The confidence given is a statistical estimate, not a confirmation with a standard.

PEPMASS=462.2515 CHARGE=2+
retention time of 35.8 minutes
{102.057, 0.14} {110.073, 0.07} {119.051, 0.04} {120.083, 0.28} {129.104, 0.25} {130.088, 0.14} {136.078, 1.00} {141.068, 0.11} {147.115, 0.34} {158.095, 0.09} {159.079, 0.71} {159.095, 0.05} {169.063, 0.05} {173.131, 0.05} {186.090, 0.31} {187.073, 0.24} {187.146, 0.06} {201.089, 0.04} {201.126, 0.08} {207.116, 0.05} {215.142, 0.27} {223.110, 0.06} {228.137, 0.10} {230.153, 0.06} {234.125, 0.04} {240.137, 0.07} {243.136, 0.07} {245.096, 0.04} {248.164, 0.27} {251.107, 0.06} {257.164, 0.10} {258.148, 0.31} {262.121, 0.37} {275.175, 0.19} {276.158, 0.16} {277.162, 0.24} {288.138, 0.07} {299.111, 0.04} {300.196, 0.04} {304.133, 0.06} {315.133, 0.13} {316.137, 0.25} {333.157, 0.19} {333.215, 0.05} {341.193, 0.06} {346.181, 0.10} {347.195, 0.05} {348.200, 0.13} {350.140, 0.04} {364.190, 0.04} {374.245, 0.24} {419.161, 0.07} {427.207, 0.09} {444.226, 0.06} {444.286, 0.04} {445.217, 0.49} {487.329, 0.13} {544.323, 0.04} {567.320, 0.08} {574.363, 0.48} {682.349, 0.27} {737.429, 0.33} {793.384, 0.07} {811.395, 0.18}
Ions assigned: 147.115: y1 | 275.175: y2 | 374.245: y3 | 487.329: y4 | 574.363: y5 | 737.429: y6 | 187.073: b2 | 350.140: b3 | 129.104: y1-H2O | 130.088: y1-NH3 | 257.164: y2-H2O | 258.148: y2-NH3 | 169.063: b2-H2O | 419.161: b4-H2O | 159.079: a2 | 173.131: internal SI-CO | 201.126: internal SI | 223.110: internal YS-CO | 228.137: internal VQ | 251.107: internal YS | 300.196: internal SIV | 346.181: internal YSI-H2O | 364.190: internal YSI | 136.078: immonium Y
Top hit: DAYSIVQK
Est. probability: 0.99
Share of listed intensity explained: 50% | Backbone bonds with an ion: 6 of 7 | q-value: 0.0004 | Protein's organism: Carnobacterium maltaromaticum | Neutral mass: 922.488 Da | Residues whose order the peaks leave open: D1-A2

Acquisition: Sample conditions: material: bacterial cells; medium: meat simulation medium; time: exponential growth phase. Proteins were cut into peptides with trypsin. Fragmentation was carried out by HCD, with Q Exactive HF-X as the instrument.